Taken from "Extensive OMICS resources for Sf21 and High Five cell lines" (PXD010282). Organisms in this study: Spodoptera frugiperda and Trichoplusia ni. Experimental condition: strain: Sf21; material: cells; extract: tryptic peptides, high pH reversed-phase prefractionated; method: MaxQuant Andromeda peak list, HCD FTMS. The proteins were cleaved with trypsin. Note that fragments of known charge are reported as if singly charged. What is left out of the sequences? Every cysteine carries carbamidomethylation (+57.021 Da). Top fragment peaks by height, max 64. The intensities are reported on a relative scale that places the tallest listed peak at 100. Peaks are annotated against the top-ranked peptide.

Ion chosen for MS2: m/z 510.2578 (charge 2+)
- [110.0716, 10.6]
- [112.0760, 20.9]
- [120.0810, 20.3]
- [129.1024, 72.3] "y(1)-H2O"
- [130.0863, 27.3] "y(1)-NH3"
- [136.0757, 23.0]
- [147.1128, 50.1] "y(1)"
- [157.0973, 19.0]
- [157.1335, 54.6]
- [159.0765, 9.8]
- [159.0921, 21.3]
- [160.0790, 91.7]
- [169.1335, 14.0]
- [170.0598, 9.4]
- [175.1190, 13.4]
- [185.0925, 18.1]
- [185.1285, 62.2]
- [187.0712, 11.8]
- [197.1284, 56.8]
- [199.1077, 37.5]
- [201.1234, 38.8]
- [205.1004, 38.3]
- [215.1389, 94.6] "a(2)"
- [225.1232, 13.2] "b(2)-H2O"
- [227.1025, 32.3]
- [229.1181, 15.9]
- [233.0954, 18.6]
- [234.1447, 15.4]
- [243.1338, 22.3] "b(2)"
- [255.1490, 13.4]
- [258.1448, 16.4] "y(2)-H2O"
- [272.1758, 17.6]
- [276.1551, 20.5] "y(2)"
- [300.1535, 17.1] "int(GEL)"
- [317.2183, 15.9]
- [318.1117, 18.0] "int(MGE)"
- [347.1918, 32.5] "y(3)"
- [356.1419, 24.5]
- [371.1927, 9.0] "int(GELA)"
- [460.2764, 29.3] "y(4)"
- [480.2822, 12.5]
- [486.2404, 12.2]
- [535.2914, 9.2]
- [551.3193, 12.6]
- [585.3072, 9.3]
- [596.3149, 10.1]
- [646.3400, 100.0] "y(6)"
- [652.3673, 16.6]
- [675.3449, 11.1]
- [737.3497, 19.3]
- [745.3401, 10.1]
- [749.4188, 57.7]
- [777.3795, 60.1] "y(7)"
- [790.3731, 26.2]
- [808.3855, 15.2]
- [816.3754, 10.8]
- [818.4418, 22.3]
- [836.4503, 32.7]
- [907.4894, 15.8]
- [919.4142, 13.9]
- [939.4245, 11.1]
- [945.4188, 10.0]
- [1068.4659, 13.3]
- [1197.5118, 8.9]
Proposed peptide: ELMGELAEK
How sure: 0.99
Modifications: none | Formula: C43H74N10O16S | Mass error: +0.5 ppm | Explained intensity: 35% | Backbone bonds with an ion: 6 of 8 | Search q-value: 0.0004 | Neutral mass: 1018.501 Da | Residues whose order the peaks leave open: E1-L2, G4-E5